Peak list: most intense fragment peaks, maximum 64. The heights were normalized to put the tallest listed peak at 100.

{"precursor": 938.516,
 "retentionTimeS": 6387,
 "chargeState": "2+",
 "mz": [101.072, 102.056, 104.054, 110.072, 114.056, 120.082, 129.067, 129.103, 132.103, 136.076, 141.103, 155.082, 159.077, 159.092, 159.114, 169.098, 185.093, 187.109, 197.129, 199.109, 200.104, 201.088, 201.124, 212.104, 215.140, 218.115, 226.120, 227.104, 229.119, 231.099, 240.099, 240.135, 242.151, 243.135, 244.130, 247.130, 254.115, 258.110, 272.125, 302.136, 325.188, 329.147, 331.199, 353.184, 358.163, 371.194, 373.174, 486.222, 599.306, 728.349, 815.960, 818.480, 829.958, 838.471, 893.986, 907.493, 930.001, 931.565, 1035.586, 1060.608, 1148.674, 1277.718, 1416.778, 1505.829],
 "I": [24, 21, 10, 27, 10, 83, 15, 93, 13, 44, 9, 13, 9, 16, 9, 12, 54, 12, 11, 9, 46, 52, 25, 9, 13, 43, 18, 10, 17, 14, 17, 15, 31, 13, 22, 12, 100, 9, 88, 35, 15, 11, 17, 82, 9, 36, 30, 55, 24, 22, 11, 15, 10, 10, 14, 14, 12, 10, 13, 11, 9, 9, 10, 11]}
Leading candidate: [Acetyl]-AASVDLELKKAFTELQA
Certainty: 0.99
Mods: acetylation on the N-terminus
Elemental formula: C84H138N20O28
Bond coverage: 13 of 16
Observed mass: 1875.017 Da
Peak labels: Q immonium = 101.072, E immonium = 102.056, b1 = 114.056, F immonium = 120.082, int AS = 159.077, int SV-28 = 159.114, int SV-18 = 169.098, b2 = 185.093, int SV = 187.109, y2-18 = 200.104, y2-17 = 201.088, int DL-28 = 201.124, int LE-28 = 215.140, y2 = 218.115, int DL = 229.119, int TE = 231.099, int LQ = 242.151, int LE = 243.135, a3 = 244.130, b3-18 = 254.115, b3 = 272.125, int SVD = 302.136, y3 = 331.199, b4-18 = 353.184, int DLE = 358.163, b4 = 371.194, int ASVD = 373.174, b5 = 486.222, b6 = 599.306, b7 = 728.349, b15^2 = 829.958, b16^2 = 893.986, y8 = 907.493, p-17^2 = 930.001, y9 = 1035.586, y10 = 1148.674, y11 = 1277.718, b13 = 1416.778, y13 = 1505.829

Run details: Taxon: Mus musculus. Experimental condition: material: brain; strain: C57BL/KS; genotype: Lepr db/+; health: lean control; time: age 15 weeks. No digest: the peptides were measured without adding a protease. Dissociation method: HCD.